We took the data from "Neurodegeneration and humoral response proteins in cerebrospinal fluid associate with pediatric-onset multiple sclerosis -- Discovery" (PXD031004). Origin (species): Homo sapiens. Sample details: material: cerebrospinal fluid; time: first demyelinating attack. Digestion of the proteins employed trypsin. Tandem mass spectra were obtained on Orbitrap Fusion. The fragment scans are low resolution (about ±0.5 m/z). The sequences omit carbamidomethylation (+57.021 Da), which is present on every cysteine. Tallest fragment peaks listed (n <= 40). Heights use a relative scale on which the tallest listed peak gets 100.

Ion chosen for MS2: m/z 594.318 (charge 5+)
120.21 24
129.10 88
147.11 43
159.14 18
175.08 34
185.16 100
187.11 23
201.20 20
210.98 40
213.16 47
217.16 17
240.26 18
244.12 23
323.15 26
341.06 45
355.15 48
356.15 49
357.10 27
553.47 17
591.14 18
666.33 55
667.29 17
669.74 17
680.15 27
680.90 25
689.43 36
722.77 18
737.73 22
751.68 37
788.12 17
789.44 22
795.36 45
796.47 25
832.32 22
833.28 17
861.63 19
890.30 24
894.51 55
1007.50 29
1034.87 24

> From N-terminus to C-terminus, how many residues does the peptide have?
It has 25 residues.

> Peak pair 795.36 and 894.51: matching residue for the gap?
Spacing 99.15 -> valine (V), residue mass 99.07.

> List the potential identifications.
VLSSSEISVHWEHVLEKIVESYQIR [0.99]

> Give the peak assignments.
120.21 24 ?
129.10 88 ?
147.11 43 ?
159.14 18 immonium W
175.08 34 y1
185.16 100 a2
187.11 23 ?
201.20 20 ?
210.98 40 ?
213.16 47 b2
217.16 17 ?
240.26 18 ?
244.12 23 ?
323.15 26 ?
341.06 45 ?
355.15 48 ?
356.15 49 ?
357.10 27 ?
553.47 17 ?
591.14 18 ?
666.33 55 y5
667.29 17 y5+i
669.74 17 ?
680.15 27 ?
680.90 25 ?
689.43 36 y16^3 or y11^2
722.77 18 ?
737.73 22 ?
751.68 37 y18^3
788.12 17 ?
789.44 22 y19^3
795.36 45 y6
796.47 25 y6+i
832.32 22 y20^3
833.28 17 ?
861.63 19 ?
890.30 24 y22^3
894.51 55 y7
1007.50 29 y8
1034.87 24 ?

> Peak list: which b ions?
b2.

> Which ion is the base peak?
That peak, m/z 185.16, is a2: the first 2 residues (VL), charge 1+, minus CO.